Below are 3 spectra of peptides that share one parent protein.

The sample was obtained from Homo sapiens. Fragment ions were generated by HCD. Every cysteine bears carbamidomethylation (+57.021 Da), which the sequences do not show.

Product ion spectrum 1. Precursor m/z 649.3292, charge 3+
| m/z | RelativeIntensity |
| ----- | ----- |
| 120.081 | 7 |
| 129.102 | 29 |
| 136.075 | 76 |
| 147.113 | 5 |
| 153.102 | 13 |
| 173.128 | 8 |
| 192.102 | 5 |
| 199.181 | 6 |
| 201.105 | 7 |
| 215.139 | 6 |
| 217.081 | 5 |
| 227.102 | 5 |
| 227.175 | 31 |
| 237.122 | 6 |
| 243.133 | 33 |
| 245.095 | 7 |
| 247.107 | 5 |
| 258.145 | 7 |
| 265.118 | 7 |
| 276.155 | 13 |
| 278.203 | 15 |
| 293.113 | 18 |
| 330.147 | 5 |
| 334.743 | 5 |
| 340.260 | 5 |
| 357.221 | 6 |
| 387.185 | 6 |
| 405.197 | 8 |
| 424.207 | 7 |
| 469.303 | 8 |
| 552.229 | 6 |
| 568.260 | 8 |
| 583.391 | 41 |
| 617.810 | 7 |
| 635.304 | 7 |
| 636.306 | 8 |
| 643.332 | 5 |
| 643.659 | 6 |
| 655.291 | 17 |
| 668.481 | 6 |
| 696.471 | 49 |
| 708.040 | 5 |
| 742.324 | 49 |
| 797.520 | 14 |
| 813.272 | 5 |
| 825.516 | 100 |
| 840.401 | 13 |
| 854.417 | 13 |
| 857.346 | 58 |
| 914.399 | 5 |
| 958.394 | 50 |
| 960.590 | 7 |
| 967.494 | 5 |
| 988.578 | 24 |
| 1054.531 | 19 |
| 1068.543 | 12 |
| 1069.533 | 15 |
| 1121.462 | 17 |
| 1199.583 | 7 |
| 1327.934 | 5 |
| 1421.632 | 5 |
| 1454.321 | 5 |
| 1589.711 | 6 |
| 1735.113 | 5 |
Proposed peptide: SIRLLLEYTDSSYEEK (prob. 0.99)
Ion assignments: {"147.113": "y1", "276.155": "y2", "405.197": "y3", "568.260": "y4", "655.291": "y5", "742.324": "y6", "857.346": "y7", "958.394": "y8", "1121.462": "y9", "357.221": "b3", "583.391": "b5", "696.471": "b6", "825.516": "b7", "988.578": "b8", "129.102": "y1-18", "258.145": "y2-18", "387.185": "y3-18", "552.229": "y9-18^2+", "173.128": "a2", "668.481": "a6", "797.520": "a7", "960.590": "a8", "643.659": "p-17^3+", "199.181": "LL-28 internal", "215.139": "LE-28 internal", "217.081": "TD internal", "227.175": "LL internal", "237.122": "YT-28 internal", "243.133": "LE internal", "247.107": "YT-18 internal", "265.118": "YT internal", "293.113": "EY internal", "340.260": "LLL internal", "469.303": "LLLE internal", "136.075": "Imm-Y"}

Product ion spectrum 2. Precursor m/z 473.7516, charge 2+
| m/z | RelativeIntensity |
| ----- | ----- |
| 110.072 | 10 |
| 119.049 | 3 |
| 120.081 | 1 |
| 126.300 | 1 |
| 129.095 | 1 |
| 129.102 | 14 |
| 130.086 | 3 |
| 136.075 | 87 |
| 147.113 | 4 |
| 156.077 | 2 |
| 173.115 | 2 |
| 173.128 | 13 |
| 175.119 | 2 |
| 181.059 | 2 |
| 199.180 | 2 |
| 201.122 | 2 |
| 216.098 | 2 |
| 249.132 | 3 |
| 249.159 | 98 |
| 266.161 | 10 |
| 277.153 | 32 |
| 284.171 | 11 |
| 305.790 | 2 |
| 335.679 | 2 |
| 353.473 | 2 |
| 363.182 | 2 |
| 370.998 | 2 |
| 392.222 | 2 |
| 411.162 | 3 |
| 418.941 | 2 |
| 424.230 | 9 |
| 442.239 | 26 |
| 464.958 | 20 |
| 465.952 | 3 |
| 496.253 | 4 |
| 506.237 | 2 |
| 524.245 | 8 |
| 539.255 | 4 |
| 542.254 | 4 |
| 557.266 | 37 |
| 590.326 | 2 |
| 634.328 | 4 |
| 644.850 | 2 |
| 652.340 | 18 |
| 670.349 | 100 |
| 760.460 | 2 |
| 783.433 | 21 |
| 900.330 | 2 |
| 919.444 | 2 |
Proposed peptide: YLIDGTHK (prob. 0.99)
Ion assignments: {"147.113": "y1", "284.171": "y2", "442.239": "y4", "557.266": "y5", "670.349": "y6", "335.679": "y6^2+", "783.433": "y7", "392.222": "y7^2+", "277.153": "b2", "129.102": "y1-18", "130.086": "y1-17", "266.161": "y2-18", "424.230": "y4-18", "539.255": "y5-18", "652.340": "y6-18", "249.159": "a2", "411.162": "DGTH internal", "110.072": "Imm-H", "136.075": "Imm-Y"}

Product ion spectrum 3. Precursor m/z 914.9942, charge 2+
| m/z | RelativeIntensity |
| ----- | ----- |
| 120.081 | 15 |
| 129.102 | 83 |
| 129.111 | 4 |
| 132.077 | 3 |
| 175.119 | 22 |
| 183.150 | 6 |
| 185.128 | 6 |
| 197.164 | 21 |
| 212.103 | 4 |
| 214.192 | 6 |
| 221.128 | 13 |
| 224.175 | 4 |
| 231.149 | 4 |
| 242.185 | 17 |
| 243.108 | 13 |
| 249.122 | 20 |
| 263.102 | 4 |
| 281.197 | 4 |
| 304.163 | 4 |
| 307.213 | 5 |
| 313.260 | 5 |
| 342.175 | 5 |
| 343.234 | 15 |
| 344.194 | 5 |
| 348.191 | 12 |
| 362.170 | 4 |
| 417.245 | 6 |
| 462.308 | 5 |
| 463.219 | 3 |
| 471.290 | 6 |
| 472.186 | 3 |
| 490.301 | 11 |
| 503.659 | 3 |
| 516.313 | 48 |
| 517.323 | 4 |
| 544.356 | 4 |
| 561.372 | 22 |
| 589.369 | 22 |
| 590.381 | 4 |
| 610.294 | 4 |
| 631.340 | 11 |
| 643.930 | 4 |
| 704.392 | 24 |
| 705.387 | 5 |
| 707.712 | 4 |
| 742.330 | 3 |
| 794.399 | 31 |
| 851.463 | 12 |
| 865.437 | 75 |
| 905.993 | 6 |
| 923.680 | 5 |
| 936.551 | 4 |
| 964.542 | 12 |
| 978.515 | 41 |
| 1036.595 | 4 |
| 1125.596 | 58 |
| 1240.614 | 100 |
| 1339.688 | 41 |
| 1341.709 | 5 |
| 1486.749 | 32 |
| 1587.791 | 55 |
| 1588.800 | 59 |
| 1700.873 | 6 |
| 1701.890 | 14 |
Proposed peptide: KITFVDFIAYDVLER (prob. 0.99)
Ion assignments: {"175.119": "y1", "304.163": "y2", "417.245": "y3", "516.313": "y4", "631.340": "y5", "794.399": "y6", "865.437": "y7", "978.515": "y8", "1125.596": "y9", "1240.614": "y10", "1339.688": "y11", "1486.749": "y12", "1587.791": "y13", "1700.873": "y14", "242.185": "b2", "343.234": "b3", "490.301": "b4", "589.369": "b5", "704.392": "b6", "851.463": "b7", "964.542": "b8", "224.175": "b2-18", "214.192": "a2", "462.308": "a4", "561.372": "a5", "936.551": "a8", "905.993": "p-18^2+", "185.128": "IA internal", "221.128": "TF-28 internal", "249.122": "TF internal", "263.102": "DF internal", "348.191": "TFV internal", "362.170": "FVD internal", "463.219": "TFVD internal", "120.081": "Imm-F", "1588.800": "y13 isotope"}

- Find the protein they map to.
  Glutathione S-transferase Mu 2 (GSTM2, P28161).

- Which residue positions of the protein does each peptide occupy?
  SIRLLLEYTDSSYEEK (16-31), YLIDGTHK (62-69), KITFVDFIAYDVLER (152-166).

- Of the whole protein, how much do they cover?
  Coverage 18% (39/218 residues).